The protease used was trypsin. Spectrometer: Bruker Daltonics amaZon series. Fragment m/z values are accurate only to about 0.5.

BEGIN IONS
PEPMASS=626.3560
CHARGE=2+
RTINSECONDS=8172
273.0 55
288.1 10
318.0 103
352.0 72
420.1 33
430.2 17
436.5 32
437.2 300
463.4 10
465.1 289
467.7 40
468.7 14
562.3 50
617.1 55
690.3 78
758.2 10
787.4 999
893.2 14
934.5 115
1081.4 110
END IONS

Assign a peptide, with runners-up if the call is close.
{"LGFFPPYAALR": "confident, 99%"}

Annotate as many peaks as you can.
288.1 -> y2, 430.2 -> y4, 690.3 -> y6, 787.4 -> y7, 934.5 -> y8, 467.7 -> y8^2+, 1081.4 -> y9, 318.0 -> b3, 465.1 -> b4, 562.3 -> b5, 437.2 -> a4, 617.1 -> prec-H2O^2+

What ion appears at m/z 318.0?
m/z 318.0 is b3: the first 3 residues (LGF), charge 1+.